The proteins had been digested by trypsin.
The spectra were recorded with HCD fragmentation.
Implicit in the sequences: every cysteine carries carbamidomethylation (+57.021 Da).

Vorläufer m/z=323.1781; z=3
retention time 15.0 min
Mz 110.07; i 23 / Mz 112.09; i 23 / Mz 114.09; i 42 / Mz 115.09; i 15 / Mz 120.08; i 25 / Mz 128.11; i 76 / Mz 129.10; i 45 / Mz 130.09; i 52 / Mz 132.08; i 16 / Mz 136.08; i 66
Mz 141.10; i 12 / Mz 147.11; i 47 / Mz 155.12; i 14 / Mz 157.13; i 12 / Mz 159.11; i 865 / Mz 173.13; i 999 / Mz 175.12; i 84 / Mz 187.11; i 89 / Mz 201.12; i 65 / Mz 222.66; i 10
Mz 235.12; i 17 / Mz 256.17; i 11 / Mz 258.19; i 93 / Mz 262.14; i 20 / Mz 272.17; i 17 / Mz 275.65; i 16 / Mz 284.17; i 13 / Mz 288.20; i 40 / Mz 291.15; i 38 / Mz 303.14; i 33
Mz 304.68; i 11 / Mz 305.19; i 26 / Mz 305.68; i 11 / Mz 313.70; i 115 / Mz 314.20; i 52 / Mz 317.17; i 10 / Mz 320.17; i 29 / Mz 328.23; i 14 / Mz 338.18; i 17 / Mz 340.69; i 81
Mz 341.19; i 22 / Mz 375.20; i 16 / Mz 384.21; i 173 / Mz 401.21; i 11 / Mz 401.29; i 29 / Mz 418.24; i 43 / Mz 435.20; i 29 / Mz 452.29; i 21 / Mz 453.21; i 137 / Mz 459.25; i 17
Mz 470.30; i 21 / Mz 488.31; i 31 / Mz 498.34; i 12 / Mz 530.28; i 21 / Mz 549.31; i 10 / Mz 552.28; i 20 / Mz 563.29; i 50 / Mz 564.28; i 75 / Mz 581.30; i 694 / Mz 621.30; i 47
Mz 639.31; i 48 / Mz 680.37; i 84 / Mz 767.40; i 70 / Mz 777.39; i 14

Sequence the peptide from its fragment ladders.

The precursor m/z of 323.1781 at charge 3+ translates to a neutral mass of 966.512 Da.

y series, read from the C-terminus, beginning at water plus a proton (19.018):
y1 147.11: +128.09 = K
y2 262.14: +115.03 = D
y3 418.24: +156.10 = R
y4 581.30: +163.06 = Y
y5 680.37: +99.07 = V
y6 767.40: +87.03 = S
Mass difference, last y ion to MH+: 200.12 = a gap that could be L/I + S, or T + V

What the steps support is [200.12]SVYRDK; they leave the rest open.

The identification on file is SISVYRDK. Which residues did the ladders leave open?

200.12 = SI (calculated 200.116)
Whole peptide: calculated 966.513 Da, measured 966.512.

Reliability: high
Peak assignments: 147.11 y1, 262.14 y2, 418.24 y3, 581.30 y4, 291.15 y4^2+, 680.37 y5, 340.69 y5^2+, 767.40 y6, 384.21 y6^2+, 201.12 b2, 129.10 y1-18, 130.09 y1-17, 401.21 y3-17, 563.29 y4-18, 564.28 y4-17, 375.20 y6-18^2+, 173.13 a2, 317.17 prec-18^3+, 159.11 SV-28 internal, 187.11 SV internal, 320.17 YR internal, 435.20 YRD internal, 112.09 Imm-R-17, 136.08 Imm-Y